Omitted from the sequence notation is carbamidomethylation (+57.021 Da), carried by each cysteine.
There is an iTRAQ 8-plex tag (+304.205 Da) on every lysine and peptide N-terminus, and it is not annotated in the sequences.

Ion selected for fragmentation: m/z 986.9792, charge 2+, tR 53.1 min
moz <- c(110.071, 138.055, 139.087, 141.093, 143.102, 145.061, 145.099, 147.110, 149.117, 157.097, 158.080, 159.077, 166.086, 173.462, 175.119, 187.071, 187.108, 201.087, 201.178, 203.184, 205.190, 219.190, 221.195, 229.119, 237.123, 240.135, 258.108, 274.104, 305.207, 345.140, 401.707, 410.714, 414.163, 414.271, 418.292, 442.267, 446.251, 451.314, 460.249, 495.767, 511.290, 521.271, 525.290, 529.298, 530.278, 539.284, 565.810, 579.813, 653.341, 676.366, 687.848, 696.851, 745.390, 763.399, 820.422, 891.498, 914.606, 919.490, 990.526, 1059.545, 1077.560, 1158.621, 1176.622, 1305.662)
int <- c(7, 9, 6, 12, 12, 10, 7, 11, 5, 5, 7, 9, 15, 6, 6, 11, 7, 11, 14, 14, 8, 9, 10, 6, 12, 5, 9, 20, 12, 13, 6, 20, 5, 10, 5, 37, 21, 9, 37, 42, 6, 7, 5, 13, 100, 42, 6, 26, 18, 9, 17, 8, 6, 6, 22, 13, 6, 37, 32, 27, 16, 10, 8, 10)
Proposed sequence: HSFSGVASVESASGEAF
Confidence: very strong
Runners-up: none
Monoisotopic mass: 1971.9481 Da | Matched intensity: 65% | Bond coverage: 13 of 16 | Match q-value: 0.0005 | Specificity: one end was not made by the enzyme
Fragment assignments:
- immonium H, 110.071
- internal SG, 145.061
- internal GV, 157.097
- internal AS, 159.077
- y1, 166.086
- internal GE, 187.071
- internal SV, 187.108
- internal EA, 201.087
- internal VE, 229.119
- y2, 237.123
- internal GEA, 258.108
- internal SGE, 274.104
- internal ASGE, 345.140
- a1, 414.271
- b1, 442.267
- b2-H2O, 511.290
- b2, 529.298
- b8-H2O++, 530.278
- b8++, 539.284
- b9-H2O++, 579.813
- b10++, 653.341
- b3, 676.366
- b11-H2O++, 687.848
- b11++, 696.851
- b4-H2O, 745.390
- b4, 763.399
- b5, 820.422
- a6, 891.498
- b6, 919.490
- b7, 990.526
- b8-H2O, 1059.545
- b8, 1077.560
- b9-H2O, 1158.621
- b9, 1176.622
- b10, 1305.662

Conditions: The specimen is from Sus scrofa domesticus. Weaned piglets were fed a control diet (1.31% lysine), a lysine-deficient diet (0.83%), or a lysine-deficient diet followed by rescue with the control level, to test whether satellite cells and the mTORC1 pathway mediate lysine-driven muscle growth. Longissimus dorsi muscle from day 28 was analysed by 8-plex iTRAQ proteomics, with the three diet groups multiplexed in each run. Experimental condition: run type: fraction series; strain: Duroc x Landrace x Large White crossbred; material: longissimus dorsi skeletal muscle; multiplexed diets: control (1.31% lysine), lysine deficiency (0.83% lysine), lysine rescue, pooled reference; fraction: 10. Digestion of the proteins employed trypsin. The fragmentation method was HCD, and the measurements were made on Orbitrap Fusion.